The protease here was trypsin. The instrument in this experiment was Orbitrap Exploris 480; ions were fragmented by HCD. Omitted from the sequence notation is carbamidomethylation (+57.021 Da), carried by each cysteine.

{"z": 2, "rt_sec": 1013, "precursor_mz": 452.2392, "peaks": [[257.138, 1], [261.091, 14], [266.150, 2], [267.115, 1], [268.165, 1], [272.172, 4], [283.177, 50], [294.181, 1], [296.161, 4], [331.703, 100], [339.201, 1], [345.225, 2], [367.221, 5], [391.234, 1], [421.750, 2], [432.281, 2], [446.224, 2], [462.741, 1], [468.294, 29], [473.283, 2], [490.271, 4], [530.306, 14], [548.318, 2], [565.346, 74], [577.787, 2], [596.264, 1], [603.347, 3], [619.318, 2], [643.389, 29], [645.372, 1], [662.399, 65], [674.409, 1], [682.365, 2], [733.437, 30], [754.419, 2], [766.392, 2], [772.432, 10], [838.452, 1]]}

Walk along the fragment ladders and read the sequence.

Precursor m/z = 452.2392, charge = 2+, neutral mass = 902.464 Da.

We read the y series from the C-terminus, starting from water plus a proton (19.018):
y? 345.225: +326.207 = a gap, not read here
y? 473.283: +128.058 = Q
y? 530.306: +57.023 = G
y? 643.389: +113.083 = L/I
y? 772.432: +129.043 = E
Difference between MH+ and the last y ion: 131.04 = M

These singly charged ions give only part of the sequence: MELGQ<326.207>. L stands for leucine or isoleucine, which have the same mass.

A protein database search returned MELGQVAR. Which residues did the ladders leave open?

326.207: VAR, 326.207 by calculation
Its calculated mass is 902.464 Da, and the precursor gives 902.464.

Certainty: 0.99
Assigned peaks: b2 261.091, y3 345.225, y4 473.283, y5 530.306, y6 643.389, y7-18 754.419, y7 772.432